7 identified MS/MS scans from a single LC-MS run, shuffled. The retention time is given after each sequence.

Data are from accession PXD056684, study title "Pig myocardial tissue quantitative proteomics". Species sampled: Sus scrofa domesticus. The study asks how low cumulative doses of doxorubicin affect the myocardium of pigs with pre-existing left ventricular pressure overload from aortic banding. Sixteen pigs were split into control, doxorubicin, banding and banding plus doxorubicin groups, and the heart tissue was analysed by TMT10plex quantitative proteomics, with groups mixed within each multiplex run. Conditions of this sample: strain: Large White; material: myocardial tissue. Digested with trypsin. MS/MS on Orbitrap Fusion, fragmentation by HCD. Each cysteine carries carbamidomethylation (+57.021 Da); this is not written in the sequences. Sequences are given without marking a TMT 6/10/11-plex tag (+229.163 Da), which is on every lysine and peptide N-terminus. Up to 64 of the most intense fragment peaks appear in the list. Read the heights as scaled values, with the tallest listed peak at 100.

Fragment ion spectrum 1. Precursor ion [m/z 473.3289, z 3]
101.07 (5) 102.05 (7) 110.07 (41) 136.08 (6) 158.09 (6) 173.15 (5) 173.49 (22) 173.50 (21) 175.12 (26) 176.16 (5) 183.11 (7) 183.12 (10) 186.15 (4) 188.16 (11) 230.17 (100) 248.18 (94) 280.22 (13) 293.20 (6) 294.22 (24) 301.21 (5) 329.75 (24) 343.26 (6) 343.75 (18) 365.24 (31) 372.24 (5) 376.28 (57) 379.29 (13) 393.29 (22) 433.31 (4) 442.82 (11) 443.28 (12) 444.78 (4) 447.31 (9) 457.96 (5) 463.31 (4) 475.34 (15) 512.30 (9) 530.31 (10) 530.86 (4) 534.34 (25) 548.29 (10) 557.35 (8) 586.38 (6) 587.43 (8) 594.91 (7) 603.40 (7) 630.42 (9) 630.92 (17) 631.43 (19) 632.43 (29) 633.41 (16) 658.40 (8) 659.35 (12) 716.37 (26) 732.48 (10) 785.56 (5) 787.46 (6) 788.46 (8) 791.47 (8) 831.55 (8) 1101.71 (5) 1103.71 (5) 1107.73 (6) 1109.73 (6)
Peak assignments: whole tag = 230.17 | y1 = 376.28 | y3 = 534.34 | b1(2+) = 294.22 | b3(2+) = 393.29 | b2(2+) = 343.75 | y4 = 633.41 | b4(2+) = 442.82 | y5 = 732.48 | y2 = 447.31 | y6 = 831.55 | b1 = 587.43 | b3 = 785.56
Proposed sequence: KVVVSAK, confident, 99%
RT (min): 37.5

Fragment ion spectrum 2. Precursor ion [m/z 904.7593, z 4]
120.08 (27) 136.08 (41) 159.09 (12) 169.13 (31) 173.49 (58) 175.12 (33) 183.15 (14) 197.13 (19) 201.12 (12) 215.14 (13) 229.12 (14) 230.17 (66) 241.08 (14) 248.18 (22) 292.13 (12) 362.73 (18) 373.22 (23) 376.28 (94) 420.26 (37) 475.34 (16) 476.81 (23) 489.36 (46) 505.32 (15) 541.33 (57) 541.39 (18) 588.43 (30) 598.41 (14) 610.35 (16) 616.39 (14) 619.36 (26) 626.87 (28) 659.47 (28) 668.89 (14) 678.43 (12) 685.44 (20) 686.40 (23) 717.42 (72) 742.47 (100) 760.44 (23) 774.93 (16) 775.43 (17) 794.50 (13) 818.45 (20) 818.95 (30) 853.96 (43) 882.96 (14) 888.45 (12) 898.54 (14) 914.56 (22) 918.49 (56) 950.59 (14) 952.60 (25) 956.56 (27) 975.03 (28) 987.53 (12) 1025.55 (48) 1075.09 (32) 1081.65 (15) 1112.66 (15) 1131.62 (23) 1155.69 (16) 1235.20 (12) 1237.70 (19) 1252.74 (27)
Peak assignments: b6 = 742.47 | y14(2+) = 717.42 | whole tag = 230.17 | y18(2+) = 918.49 | y20(2+) = 1025.55 | y17(2+) = 853.96 | y1 = 175.12 | y21(2+) = 1075.09 | y16(2+)+i = 818.95 | y19(2+) = 975.03 | b8 = 952.60 | y22(2+) = 1131.62 | y8-NH3 = 914.56 | y16(2+) = 818.45 | b5 = 685.44 | b11-H2O = 1237.70 | b3 = 541.39 | y15(2+)+i = 775.43 | y15(2+) = 774.93 | b9 = 1081.65 | b4 = 598.41 | y6 = 678.43
Proposed sequence: VVLGSGPLESSVLVTIEASDSGTGSIPRPIPPVR, confident, 99%
RT (min): 248.6

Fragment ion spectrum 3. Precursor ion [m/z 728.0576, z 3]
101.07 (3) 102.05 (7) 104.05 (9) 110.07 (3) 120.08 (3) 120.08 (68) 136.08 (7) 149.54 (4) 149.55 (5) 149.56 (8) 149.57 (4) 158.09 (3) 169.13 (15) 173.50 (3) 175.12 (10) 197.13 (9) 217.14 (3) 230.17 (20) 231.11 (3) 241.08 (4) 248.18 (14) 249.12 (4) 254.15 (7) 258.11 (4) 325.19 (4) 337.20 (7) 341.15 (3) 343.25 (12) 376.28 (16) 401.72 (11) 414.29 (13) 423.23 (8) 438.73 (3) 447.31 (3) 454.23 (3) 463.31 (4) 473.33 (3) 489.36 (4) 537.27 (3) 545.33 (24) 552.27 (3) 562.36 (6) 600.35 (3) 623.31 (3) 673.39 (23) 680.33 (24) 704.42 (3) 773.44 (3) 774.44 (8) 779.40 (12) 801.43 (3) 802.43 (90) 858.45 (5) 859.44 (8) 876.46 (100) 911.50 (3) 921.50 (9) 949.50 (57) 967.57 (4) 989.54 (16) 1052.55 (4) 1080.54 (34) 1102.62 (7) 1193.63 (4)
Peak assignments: y8 = 876.46 | b5 = 802.43 | Imm-F = 120.08 | b6 = 949.50 | b7 = 1080.54 | y6 = 680.33 | b3 = 545.33 | b4 = 673.39 | whole tag = 230.17 | y9 = 989.54 | internal-PV-CO = 169.13 | b2 = 414.29 | b1 = 343.25 | y7 = 779.40 | y1 = 175.12 | Imm-M = 104.05 | internal-PV = 197.13 | a6 = 921.50 | a5 = 774.44 | y8-NH3 = 859.44 | y3 = 423.23 | Imm-E = 102.05 | internal-PVG = 254.15 | y10 = 1102.62 | y8-H2O = 858.45 | internal-QE = 258.11 | b8 = 1193.63 | internal-PVGA = 325.19 | a7 = 1052.55 | internal-TF = 249.12 | internal-PVGAE = 454.23 | y8(2+) = 438.73 | Imm-Q = 101.07 | y5 = 623.31 | internal-TF-H2O = 231.11 | y4 = 552.27 | y1-NH3 = 158.09
Proposed sequence: LAMQEFMILPVGAETFR, confident, 99%
RT (min): 279.5

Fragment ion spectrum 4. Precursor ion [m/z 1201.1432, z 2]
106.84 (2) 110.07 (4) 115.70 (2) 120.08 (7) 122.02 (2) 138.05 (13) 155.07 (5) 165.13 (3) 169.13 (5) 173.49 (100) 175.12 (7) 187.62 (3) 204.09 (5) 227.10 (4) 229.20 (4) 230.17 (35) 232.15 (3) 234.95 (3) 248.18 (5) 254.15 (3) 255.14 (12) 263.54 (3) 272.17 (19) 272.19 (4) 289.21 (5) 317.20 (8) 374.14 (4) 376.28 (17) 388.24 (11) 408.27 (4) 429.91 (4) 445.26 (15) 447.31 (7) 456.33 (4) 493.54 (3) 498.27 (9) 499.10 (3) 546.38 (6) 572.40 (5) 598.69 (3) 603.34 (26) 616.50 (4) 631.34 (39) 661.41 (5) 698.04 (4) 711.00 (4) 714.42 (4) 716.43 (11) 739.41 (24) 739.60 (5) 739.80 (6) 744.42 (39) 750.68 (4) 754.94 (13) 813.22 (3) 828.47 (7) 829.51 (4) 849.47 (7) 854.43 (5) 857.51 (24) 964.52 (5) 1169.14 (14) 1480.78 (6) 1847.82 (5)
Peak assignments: b4 = 631.34 | b5 = 744.42 | whole tag = 230.17 | a4 = 603.34 | y6 = 739.41 | b6 = 857.51 | y2 = 272.17 | b3 = 445.26 | p-CH4SO(2+) = 1169.14 | y2-NH3 = 255.14 | a5 = 716.43 | b2 = 388.24 | y4 = 498.27 | b1 = 317.20 | y1 = 175.12 | y13-CH4SO = 1480.78 | y7 = 854.43 | a1 = 289.21 | a6 = 829.51
Proposed sequence: SAGWIIPM(+15.99)GLLYDQLPEPR, confident, 99%
RT (min): 252.0

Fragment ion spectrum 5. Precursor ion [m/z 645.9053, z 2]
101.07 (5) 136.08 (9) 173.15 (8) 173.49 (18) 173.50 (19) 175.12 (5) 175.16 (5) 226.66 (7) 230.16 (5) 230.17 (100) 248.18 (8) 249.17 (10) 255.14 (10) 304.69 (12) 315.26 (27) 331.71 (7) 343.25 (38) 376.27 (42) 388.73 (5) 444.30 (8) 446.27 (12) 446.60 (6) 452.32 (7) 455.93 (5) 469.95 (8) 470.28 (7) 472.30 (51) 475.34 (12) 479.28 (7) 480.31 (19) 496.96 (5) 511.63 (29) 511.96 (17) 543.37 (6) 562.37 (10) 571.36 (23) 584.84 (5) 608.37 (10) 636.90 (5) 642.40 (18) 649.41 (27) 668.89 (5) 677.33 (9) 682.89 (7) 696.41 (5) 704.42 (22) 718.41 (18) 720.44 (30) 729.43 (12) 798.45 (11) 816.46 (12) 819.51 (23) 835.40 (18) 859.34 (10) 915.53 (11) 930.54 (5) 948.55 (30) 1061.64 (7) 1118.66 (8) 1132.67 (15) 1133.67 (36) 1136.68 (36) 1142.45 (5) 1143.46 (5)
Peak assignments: whole tag = 230.17 | b2 = 472.30 | y1 = 376.27 | b1 = 343.25 | y7 = 948.55 | y5 = 720.44 | y4 = 649.41 | a1 = 315.26 | b3 = 571.36 | y6 = 819.51 | b4 = 642.40 | b5 = 729.43 | b6 = 816.46 | y2 = 475.34 | b7 = 915.53 | b6-H2O = 798.45 | y3 = 562.37 | a2 = 444.30 | a3 = 543.37 | p-H2O(2+) = 636.90 | y7-H2O = 930.54
Proposed sequence: IEVASSVK, confident, 99%
RT (min): 69.2

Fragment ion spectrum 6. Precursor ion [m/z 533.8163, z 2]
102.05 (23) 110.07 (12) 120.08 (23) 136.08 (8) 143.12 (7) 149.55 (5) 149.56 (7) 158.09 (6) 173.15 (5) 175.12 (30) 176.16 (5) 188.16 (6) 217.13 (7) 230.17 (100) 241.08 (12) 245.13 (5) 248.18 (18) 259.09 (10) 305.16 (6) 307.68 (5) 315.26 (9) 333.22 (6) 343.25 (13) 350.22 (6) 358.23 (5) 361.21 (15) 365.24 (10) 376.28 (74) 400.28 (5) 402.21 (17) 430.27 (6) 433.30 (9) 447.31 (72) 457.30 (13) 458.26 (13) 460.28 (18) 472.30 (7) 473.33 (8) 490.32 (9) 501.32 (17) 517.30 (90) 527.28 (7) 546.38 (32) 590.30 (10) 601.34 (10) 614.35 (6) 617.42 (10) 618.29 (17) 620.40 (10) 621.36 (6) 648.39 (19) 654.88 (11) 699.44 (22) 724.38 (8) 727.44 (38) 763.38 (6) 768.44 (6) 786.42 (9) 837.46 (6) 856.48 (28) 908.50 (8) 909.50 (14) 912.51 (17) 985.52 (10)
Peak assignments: whole tag = 230.17 | b5-H2O = 727.44 | y1 = 175.12 | Imm-F = 120.08 | b4 = 648.39 | b3 = 501.32 | y3-NH3 = 402.21 | b1 = 343.25 | a4 = 620.40 | a1 = 315.26 | a3 = 473.33 | y6 = 724.38 | y1-NH3 = 158.09 | y2-NH3 = 305.16 | b2 = 400.28
Proposed sequence: LGTFPFR, confident, 98%
RT (min): 122.4

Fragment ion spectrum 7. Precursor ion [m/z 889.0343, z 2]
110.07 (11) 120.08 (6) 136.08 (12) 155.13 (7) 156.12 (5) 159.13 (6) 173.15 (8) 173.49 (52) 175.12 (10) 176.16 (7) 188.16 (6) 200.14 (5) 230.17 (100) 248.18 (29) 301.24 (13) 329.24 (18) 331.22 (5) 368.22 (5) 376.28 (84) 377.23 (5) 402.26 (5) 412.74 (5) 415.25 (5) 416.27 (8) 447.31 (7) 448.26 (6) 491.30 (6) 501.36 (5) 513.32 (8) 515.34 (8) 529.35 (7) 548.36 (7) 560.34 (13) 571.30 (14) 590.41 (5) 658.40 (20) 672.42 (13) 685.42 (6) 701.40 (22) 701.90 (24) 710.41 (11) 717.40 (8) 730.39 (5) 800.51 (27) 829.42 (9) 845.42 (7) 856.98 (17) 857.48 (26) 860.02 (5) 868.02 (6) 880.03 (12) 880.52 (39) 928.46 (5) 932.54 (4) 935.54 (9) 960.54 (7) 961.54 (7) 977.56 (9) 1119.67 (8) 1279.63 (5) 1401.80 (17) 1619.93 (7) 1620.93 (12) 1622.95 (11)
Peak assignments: whole tag = 230.17 | y1 = 376.28 | p-NH3(2+) = 880.52 | y5 = 800.51 | b10(2+)+i = 701.90 | b10(2+) = 701.40 | b4 = 658.40 | b1 = 329.24 | b10 = 1401.80 | a1 = 301.24 | y7(2+) = 560.34 | p-H2O(2+) = 880.03 | Imm-Y = 136.08 | b6 = 977.56 | b2 = 416.27 | y7 = 1119.67 | b6-NH3+i = 961.54 | b6-NH3 = 960.54 | b3 = 529.35 | y2 = 491.30 | a3 = 501.36
Proposed sequence: VSLEYRPVIDK, confident, 99%
RT (min): 95.5